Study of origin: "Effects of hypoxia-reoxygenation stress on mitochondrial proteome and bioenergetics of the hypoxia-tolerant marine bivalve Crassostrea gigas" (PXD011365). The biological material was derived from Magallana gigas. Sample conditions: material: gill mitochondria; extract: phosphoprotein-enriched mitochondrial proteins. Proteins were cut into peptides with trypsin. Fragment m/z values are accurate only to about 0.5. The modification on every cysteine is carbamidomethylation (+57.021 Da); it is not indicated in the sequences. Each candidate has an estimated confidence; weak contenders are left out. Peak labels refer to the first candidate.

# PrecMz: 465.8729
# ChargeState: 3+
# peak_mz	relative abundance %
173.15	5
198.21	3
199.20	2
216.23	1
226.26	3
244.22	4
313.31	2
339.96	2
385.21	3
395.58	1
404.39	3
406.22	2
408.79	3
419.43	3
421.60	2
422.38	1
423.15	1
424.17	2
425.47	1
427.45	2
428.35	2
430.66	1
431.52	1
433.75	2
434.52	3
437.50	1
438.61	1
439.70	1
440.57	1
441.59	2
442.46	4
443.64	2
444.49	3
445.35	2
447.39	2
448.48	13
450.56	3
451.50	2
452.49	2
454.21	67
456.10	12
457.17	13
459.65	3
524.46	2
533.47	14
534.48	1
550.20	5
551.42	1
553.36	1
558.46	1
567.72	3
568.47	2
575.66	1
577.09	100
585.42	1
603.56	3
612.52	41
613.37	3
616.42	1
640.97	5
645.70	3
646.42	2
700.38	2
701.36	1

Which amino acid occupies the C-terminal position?
It is lysine (K).

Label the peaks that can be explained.
- 419.43: y4
- 339.96: y6++ +KM
- 404.39: y7++ +E
- 577.09: y10++ +SEE
- 612.52: y11++ +A
- 640.97: y12++ +G
- 173.15: b2 +DG
- 244.22: b3 +A
- 226.26: b3-H2O

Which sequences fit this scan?
DGASEEEKMSNAK - near certain, 99%

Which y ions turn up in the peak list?
y4, y6, y7, y10, y11 and y12.

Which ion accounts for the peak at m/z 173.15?
m/z 173.15 = b2; the first 2 residues (DG), charge 1+.